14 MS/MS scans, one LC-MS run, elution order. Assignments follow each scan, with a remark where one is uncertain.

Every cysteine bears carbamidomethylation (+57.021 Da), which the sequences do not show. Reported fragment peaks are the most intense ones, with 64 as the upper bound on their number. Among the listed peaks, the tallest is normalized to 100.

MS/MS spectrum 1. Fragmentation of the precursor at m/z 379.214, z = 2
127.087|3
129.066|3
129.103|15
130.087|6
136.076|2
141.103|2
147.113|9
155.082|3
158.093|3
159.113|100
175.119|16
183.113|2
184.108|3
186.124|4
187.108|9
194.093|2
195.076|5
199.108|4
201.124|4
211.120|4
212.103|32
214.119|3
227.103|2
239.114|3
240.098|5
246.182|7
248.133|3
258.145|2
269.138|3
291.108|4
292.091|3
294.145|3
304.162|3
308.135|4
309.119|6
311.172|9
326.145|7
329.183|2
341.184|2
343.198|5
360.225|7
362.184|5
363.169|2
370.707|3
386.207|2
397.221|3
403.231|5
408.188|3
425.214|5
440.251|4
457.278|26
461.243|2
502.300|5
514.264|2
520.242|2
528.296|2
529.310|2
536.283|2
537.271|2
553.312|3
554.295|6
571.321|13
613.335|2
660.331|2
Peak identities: 147.113 y1 +K; 246.182 y2 +V; 360.225 y3 +N; 457.278 y4 +P; 571.321 y5 +N; 187.108 b2 +SV; 129.103 y1-H2O; 130.087 y1-NH3; 343.198 y3-NH3; 440.251 y4-NH3; 554.295 y5-NH3; 159.113 a2; 184.108 int(NP-CO); 186.124 int(VN-CO); 212.103 int(NP); 214.119 int(VN); 311.172 int(VNP); 326.145 int(NPN); 425.214 int(VNPN)
Leading candidate: SVNPNVK [90%]
Molecular formula: C32H56N10O11
Monoisotopic mass: 756.4130 Da

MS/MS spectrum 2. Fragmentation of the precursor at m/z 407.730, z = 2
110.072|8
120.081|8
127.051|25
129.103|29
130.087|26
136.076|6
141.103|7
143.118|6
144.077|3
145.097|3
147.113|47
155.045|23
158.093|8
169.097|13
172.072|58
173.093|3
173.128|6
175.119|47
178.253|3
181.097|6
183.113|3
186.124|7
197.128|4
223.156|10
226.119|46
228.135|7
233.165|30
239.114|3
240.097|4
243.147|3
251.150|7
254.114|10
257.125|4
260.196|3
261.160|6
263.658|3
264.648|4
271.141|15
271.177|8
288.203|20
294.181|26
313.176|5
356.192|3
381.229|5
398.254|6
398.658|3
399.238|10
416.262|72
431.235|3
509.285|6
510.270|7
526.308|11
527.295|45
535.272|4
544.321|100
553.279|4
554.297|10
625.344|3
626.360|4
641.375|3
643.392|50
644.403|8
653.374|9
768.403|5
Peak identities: 175.119 y1 +R; 288.203 y2 +I; 416.262 y3 +Q; 544.321 y4 +Q; 643.392 y5 +V; 172.072 b2 +GN; 271.141 b3 +V; 158.093 y1-NH3; 271.177 y2-NH3; 398.254 y3-H2O; 399.238 y3-NH3; 526.308 y4-H2O; 527.295 y4-NH3; 626.360 y5-NH3; 155.045 b2-NH3; 254.114 b3-NH3; 144.077 a2; 243.147 a3; 228.135 int(VQ); 257.125 int(QQ); 356.192 int(VQQ)
Leading candidate: GNVQQIR [90%]
Molecular formula: C33H59N13O11
Monoisotopic mass: 813.4457 Da

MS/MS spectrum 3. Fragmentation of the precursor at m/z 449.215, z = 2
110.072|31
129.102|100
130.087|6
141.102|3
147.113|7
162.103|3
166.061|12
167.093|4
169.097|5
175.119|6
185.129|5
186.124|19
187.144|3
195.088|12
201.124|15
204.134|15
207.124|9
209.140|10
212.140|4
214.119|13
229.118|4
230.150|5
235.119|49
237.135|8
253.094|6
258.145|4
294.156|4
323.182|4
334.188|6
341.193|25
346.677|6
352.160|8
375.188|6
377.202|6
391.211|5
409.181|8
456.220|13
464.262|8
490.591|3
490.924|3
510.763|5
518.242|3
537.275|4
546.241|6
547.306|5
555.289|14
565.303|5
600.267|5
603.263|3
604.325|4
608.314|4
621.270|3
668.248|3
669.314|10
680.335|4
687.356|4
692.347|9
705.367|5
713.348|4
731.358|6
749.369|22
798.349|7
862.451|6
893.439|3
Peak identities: none made
Leading candidate: no reliable match
Part of the spectrum fits: TKPHVNVGTIGHVDHGK (4+), giving 147.113 y1; 204.134 y2; 230.150 b2; 341.193 y3; 456.220 y4; 464.262 b4; 555.289 y5; 692.347 y6; 749.369 y7; 862.451 y8

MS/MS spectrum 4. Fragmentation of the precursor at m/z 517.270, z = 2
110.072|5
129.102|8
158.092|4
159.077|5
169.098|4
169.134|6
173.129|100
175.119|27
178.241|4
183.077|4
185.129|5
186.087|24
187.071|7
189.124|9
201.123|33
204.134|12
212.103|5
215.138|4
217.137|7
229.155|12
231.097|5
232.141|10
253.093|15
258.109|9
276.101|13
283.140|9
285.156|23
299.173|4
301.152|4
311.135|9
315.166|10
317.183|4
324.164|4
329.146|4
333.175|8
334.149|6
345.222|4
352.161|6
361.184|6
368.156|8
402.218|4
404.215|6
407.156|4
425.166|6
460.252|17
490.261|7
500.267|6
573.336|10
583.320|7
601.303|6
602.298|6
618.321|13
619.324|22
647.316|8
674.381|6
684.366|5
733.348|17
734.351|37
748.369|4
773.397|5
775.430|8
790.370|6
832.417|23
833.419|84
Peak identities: 175.119 y1 +R; 490.261 y4 +TVD; 618.321 y5 +Q; 733.348 y6 +D; 832.417 y7 +V; 201.123 b2 +TV; 158.092 y1-NH3; 301.152 y5-NH3++; 173.129 a2; 619.324 y5 isotope; 734.351 y6 isotope; 833.419 y7 isotope
Leading candidate: TVVDQTVDR selected as M+1 [85%]
Molecular formula: C42H73N13O17
Monoisotopic mass: 1031.5247 Da
Likely co-fragmented peptide: EETTIVEGR (2+), giving 232.141 y2; 361.184 y3; 460.252 y4; 573.336 y5; 674.381 y6; 775.430 y7

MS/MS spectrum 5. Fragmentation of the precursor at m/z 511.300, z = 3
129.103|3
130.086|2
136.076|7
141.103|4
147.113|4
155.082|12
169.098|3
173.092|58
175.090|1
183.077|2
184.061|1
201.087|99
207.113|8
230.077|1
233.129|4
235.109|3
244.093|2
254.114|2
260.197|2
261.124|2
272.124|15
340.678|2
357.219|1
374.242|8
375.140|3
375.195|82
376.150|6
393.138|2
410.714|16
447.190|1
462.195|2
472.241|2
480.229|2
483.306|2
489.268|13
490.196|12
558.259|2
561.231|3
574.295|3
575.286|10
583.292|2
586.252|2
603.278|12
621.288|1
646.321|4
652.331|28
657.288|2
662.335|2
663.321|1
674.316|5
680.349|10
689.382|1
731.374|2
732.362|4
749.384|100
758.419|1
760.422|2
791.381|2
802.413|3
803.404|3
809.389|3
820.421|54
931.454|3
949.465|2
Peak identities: none made
Leading candidate: unassigned
Part of the spectrum fits: AEAPYDNIK (2+), giving 147.113 y1; 201.087 b2; 260.197 y2; 272.124 b3; 374.242 y3; 489.268 y4; 652.331 y5; 749.384 y6; 820.421 y7; 949.465 y8

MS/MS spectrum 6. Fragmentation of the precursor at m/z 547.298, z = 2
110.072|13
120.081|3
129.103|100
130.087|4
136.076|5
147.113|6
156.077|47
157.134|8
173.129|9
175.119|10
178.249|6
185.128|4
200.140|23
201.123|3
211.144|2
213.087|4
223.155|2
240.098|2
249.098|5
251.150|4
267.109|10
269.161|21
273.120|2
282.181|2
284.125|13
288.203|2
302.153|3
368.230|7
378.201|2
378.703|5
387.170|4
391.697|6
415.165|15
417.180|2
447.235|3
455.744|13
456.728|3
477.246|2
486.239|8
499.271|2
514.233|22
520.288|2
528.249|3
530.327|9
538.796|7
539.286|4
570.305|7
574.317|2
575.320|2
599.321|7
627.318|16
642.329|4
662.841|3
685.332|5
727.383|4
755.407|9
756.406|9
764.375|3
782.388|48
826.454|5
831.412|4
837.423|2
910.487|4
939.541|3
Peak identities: none made
Leading candidate: unknown

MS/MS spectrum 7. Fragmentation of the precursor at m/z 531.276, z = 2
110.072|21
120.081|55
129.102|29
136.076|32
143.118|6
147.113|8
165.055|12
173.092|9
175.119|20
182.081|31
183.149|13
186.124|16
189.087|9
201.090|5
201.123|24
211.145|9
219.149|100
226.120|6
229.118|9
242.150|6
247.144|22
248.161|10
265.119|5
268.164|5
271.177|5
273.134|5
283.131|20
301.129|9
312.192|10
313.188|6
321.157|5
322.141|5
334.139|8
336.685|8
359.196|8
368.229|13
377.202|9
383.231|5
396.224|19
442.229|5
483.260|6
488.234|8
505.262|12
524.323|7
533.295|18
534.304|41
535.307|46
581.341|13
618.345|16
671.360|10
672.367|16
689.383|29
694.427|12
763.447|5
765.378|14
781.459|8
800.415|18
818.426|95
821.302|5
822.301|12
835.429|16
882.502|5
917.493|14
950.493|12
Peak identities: none made
Leading candidate: no confident match

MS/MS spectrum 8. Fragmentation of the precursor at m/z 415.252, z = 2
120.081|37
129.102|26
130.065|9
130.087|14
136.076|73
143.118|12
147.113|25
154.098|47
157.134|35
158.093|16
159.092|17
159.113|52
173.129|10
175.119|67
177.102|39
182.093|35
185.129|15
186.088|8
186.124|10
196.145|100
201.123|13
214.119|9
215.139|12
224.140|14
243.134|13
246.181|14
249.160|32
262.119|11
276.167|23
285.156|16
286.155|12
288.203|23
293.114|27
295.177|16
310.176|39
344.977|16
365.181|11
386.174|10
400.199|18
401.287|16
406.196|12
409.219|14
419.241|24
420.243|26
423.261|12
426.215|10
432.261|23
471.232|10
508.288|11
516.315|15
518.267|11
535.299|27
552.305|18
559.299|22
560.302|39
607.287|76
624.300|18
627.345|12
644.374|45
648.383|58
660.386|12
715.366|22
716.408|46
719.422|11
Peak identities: 147.113 y1 +K; 246.181 y2 +V; 432.261 y3 +W; 716.408 y6 +ANV; 185.129 b2 +LA; 129.102 y1-H2O; 130.087 y1-NH3; 157.134 a2; 159.092 imm(W)
Leading candidate: LANVWVK [85%]
Molecular formula: C40H64N10O9
Monoisotopic mass: 828.4858 Da

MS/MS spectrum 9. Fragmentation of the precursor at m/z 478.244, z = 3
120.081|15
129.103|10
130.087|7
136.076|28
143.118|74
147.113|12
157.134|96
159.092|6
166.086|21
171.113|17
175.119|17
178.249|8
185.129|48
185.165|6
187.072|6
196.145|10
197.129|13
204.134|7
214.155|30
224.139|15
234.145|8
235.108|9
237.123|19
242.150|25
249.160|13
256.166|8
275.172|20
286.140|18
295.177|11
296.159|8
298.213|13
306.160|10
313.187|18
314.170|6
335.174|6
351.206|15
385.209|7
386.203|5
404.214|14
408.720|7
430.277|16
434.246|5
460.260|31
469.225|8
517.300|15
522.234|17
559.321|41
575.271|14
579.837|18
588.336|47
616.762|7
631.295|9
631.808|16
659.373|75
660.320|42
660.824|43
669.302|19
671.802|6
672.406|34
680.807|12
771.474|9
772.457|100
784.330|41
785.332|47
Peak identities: 175.119 y1 +R; 351.206 y5++; 408.720 y6++ +D; 575.271 y9++ +SMD; 631.808 y10++ +L; 660.320 y11++ +G; 171.113 b2 +IG; 143.118 a2; 660.824 y11++ isotope
Leading candidate: IGLSMDDLRQER [85%]
Molecular formula: C58H101N19O21S
Monoisotopic mass: 1431.7140 Da
From protein: D-xylose-binding periplasmic protein (Moth_2022, Q2RGX1)
Location: 51-62
Likely co-fragmented peptide: AILAALEAGK (2+), giving 147.113 y1; 185.129 b2; 204.134 y2; 275.172 y3; 298.213 b3; 404.214 y4; 517.300 y5; 588.336 y6; 659.373 y7; 772.457 y8

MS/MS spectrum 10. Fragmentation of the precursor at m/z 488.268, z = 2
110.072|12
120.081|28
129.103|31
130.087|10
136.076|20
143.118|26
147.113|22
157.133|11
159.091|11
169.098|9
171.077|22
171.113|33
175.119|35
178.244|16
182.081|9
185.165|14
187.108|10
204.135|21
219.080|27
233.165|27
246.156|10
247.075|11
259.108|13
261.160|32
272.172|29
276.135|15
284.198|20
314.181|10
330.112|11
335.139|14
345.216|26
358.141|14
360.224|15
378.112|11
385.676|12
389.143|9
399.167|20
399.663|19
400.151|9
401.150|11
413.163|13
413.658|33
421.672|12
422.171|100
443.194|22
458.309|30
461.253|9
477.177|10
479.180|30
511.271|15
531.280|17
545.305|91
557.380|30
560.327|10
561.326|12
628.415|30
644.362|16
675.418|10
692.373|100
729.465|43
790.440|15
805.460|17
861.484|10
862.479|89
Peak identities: 175.119 y1 +R; 246.156 y2 +A; 458.309 y4 +LV; 557.380 y5 +V; 628.415 y6 +A; 729.465 y7 +T; 247.075 b2 +DM; 330.112 b3-H2O; 401.150 b4-H2O; 219.080 a2
Leading candidate: DMTAVLVAR [95%]
Molecular formula: C41H74N12O13S
Monoisotopic mass: 974.5219 Da

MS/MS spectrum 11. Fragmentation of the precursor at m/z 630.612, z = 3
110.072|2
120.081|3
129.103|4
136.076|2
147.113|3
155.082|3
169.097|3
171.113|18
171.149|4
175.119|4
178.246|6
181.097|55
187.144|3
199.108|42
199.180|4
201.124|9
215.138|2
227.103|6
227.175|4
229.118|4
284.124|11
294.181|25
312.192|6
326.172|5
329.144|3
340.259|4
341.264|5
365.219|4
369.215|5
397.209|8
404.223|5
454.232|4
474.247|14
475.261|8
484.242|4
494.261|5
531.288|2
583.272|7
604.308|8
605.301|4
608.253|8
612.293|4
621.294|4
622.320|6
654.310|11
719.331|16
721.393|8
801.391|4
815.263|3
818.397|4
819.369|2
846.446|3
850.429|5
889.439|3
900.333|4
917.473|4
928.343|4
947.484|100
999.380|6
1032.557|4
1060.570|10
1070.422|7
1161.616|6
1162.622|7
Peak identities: none made
Leading candidate: no reliable match

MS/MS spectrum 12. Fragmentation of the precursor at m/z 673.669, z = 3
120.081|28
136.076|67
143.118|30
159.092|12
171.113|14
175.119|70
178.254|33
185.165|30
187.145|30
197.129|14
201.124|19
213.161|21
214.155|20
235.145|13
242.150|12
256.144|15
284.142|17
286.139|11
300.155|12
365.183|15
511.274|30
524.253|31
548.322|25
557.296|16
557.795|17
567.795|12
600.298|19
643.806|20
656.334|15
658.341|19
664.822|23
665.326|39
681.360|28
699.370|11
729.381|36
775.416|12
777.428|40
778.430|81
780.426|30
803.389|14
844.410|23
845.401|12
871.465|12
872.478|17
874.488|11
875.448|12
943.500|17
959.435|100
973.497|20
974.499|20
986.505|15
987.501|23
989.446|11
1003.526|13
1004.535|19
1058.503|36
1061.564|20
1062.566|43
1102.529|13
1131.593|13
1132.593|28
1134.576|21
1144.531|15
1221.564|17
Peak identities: none made
Leading candidate: no reliable match

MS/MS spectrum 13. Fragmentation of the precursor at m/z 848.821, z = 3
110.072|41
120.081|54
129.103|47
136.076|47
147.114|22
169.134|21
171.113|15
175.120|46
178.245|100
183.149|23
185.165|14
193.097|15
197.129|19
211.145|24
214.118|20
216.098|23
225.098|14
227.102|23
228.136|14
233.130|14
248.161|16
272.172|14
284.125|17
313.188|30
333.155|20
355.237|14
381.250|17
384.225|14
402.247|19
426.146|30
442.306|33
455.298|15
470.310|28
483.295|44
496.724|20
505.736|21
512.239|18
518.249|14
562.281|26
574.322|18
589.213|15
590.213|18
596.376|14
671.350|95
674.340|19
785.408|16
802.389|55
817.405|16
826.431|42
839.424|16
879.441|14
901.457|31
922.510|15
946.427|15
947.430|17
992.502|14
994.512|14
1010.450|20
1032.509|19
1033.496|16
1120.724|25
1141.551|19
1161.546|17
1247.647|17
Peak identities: 147.114 y1 +K; 442.306 y4 +PVV; 1120.724 y12; 596.376 y13++ +A; 225.098 b2 +HS; 1141.551 b12; 129.103 y1-H2O; 1010.450 b11-H2O; 505.736 b11-H2O++; 562.281 b12-H2O++; 110.072 imm(H)
Leading candidate: HSTGGVADTTTLVLAPLVAAAGVPVVK [35%]

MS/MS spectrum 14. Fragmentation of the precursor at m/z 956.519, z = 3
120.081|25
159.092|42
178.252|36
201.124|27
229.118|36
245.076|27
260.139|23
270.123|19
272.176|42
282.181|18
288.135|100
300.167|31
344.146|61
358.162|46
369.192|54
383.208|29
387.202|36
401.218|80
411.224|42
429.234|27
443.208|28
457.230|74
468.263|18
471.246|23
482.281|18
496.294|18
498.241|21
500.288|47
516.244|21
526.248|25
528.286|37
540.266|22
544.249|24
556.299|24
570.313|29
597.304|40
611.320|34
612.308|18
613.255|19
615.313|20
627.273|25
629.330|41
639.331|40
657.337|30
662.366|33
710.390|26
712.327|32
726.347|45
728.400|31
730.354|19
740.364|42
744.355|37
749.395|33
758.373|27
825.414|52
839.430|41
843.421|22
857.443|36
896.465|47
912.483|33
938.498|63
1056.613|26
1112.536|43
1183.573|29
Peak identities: 662.366 y5; 749.395 y6 +S; 896.465 y7 +F; 1112.536 y9 +SE; 1183.573 y10 +A; 1056.613 b11; 120.081 imm(F)
Leading candidate: FLVGLGLGAEVPVAFTLASEFSPVQYR [60%]

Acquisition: The analysed material came from Moorella thermoacetica ATCC 39073. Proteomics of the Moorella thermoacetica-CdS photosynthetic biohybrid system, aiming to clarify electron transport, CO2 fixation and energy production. Sample details: strain: ATCC 39073. Digestion protease: trypsin. Instrument and fragmentation method: Orbitrap Fusion Lumos, HCD.